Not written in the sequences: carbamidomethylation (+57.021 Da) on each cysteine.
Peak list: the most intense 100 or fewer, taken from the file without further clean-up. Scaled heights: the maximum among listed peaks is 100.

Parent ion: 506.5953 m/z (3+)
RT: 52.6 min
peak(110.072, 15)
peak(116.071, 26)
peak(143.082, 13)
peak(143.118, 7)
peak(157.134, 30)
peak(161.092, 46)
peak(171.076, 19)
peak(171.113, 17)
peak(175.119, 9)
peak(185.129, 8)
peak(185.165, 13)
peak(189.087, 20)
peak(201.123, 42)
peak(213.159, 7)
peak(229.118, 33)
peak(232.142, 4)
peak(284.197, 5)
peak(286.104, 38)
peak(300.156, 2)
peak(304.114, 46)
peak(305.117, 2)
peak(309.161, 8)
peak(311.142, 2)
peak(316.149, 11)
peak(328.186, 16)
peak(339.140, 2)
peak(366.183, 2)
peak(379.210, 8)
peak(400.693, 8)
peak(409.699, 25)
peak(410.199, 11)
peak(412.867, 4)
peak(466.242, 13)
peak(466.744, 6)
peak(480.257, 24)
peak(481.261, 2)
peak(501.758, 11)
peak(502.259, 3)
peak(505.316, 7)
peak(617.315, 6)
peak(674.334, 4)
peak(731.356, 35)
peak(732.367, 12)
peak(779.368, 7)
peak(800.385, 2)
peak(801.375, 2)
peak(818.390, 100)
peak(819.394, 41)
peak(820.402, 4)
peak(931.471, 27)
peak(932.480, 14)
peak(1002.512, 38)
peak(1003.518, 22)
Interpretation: TSDLVALSGGHTFGR [very high, 99%]
Elemental formula: C65H104N20O22 | Theoretical neutral mass: 1516.7634 Da | Precursor mass error: +0.4 ppm | Explained intensity: 92% | Cleavages seen: 12 of 14 | Measured neutral mass: 1516.764 Da | Order not shown by the fragments: T1-S2, L4-V5
Peaks accounted for:
110.07: immonium H
143.12: internal VA-28
157.13: internal AL-28
161.09: a2
171.08: b2-18
171.11: internal VA
175.12: y1
185.13: internal AL
185.17: internal LV-28
189.09: b2
201.12: internal LS
213.16: internal LV
229.12: internal DL
232.14: y2
284.20: internal LVA
286.10: b3-18
300.16: y5-18^2
304.11: b3
305.12: b3 isotope
309.16: y5^2
316.15: internal SDL
328.19: internal DLV
339.14: internal SGGH
366.18: y7^2
379.21: y3
400.69: y8-18^2
409.70: y8^2
410.20: y8^2 isotope
466.24: y9^2
466.74: y9^2 isotope
480.26: y4
481.26: y4 isotope
501.76: y10^2
502.26: y10^2 isotope
617.32: y5
674.33: y6
731.36: y7
800.39: y8-18
818.39: y8
819.39: y8 isotope
820.40: y8 2nd isotope
931.47: y9
932.48: y9 isotope
1002.51: y10
1003.52: y10 isotope

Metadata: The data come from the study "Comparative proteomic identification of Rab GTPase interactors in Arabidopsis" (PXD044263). Source species: Arabidopsis thaliana. The sample: strain: Col-0; material: roots; treatment: naphthyl acetic acid; dose: 5 µM; time: 3 days after treatment (17 days growth); medium: 0.3x Murashige and Skoog, 1% sucrose, liquid; extract: anti-GFP co-immunoprecipitation of crosslinked microsomes. Digestion: trypsin. Mass spectrometer: Q Exactive.